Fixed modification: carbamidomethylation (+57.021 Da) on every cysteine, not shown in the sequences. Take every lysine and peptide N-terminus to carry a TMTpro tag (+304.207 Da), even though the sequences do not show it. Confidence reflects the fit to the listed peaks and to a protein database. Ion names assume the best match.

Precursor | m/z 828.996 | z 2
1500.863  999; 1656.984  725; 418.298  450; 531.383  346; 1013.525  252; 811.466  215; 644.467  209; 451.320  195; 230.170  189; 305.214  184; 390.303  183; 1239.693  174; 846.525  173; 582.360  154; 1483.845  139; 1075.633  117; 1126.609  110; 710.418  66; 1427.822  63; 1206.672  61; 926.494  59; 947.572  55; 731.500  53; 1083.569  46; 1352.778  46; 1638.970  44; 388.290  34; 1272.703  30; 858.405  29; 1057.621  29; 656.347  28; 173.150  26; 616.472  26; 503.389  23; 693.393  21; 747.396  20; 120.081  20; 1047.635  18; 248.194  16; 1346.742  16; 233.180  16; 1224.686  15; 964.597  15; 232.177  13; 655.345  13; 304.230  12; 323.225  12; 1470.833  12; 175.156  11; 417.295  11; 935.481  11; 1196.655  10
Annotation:
mz,ion
451.320,y1 +K
582.360,y2 +M
710.418,y3 +Q
811.466,y4 +T
926.494,y5 +D
1013.525,y6 +S
1126.609,y7 +I
1239.693,y8 +L
418.298,b1 +I
531.383,b2 +L
644.467,b3 +I
731.500,b4 +S
846.525,b5 +D
947.572,b6 +T
1075.633,b7 +Q
1206.672,b8 +M
693.393,y3-NH3
1057.621,b7-H2O
390.303,a1
503.389,a2
616.472,a3
1047.635,a7
1656.984,precursor
305.214,cleaved tag
Potential peptides:
#1 ILISDTQMK, probability 99%
Modifications: only the fixed ones
Protein's organism: Python bivittatus
Measured neutral mass: 1655.977 Da

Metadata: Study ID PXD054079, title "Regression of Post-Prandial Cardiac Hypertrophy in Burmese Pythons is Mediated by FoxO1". The biological material was derived from Python bivittatus. Recorded for this sample: material: heart ventricle tissue; mixed: pooled feeding timepoints (TMT multiplex). Proteins were subjected to digestion with trypsin. Spectra were acquired on Q Exactive HF-X. Fragments with a clear isotope pattern were recalculated as singly charged ions.